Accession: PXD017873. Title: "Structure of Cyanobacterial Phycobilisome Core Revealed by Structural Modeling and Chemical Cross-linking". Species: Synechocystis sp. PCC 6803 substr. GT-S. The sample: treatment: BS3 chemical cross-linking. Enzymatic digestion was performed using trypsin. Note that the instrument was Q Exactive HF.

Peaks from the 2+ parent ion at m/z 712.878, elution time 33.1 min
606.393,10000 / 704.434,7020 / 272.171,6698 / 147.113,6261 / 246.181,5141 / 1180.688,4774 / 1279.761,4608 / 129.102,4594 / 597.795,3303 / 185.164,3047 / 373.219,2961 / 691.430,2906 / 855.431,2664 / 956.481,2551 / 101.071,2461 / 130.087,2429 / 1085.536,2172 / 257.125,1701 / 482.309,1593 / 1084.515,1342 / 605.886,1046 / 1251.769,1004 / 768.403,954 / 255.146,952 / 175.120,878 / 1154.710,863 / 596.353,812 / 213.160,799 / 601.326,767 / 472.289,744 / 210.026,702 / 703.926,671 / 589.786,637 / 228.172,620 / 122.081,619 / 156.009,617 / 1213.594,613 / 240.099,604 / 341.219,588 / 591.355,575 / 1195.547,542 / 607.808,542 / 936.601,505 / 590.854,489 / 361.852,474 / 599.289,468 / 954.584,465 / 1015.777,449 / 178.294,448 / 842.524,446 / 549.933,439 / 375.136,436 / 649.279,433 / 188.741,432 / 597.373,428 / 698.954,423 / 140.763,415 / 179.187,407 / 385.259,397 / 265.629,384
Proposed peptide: LVQQTSGDNPLPR (99%)
Mods: none; Formula: C60H101N19O21; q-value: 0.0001; Protein: Sll0148 protein (sll0148, P74453); Species: Synechocystis sp.; Observed mass: 1423.741 Da
Fragment ions: 101.071 imm(Q) | 175.120 y1+ | 185.164 a2+ | 213.160 b2+ | 255.146 y2-NH3+ | 272.171 y2+ | 341.219 b3+ | 385.259 y3+ | 482.309 y4+ | 596.353 y5+ | 597.795 y11-H2O++ | 768.403 y7+ | 855.431 y8+ | 956.481 y9+